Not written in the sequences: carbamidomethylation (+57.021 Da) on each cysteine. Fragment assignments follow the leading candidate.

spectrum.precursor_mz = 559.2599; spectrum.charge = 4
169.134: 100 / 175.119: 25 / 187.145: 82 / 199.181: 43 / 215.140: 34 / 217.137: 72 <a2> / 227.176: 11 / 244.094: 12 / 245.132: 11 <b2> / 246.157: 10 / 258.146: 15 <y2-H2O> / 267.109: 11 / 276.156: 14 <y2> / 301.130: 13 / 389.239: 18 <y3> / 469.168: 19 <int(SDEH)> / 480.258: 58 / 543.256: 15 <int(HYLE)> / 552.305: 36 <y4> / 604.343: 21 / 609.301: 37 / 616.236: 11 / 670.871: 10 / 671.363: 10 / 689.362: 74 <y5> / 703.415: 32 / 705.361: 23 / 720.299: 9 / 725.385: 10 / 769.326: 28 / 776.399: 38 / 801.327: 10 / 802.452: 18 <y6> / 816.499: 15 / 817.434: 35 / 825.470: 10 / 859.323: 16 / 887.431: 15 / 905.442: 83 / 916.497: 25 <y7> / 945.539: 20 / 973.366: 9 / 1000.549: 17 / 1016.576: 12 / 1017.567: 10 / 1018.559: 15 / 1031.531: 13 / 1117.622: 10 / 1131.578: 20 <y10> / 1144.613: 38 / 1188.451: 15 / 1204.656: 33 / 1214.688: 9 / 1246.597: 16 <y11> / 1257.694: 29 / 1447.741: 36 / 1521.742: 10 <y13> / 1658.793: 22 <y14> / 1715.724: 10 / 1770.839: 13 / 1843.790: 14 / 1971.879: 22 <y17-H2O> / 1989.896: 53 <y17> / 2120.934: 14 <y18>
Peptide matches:
1. IMSDEHFQN(+0.98)GGTNIHYLEK, probability 0.95
PTMs: deamidation on N9 | Formula: C97H144N26O33S | Theoretical neutral mass: 2233.0110 Da | Precursor error: -0.2 ppm | Backbone bonds with an ion: 12 of 18 | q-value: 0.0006 | Precursor neutral mass: 2233.010 Da | Residues whose order the peaks leave open: S3-E5, F7-Q8, G10-T12, E18-K19

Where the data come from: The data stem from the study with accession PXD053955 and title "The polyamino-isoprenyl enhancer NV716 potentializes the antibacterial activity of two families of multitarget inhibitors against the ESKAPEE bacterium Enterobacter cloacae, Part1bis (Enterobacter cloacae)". Derived from Enterobacter cloacae. Experimental condition: strain: ATCC 23355; material: cell lysate; extract: streptavidin enrichment of click-labelled proteins. Protease: trypsin. Acquisition was done on Q Exactive Plus. Fragments with a clear isotope pattern were recalculated as singly charged ions.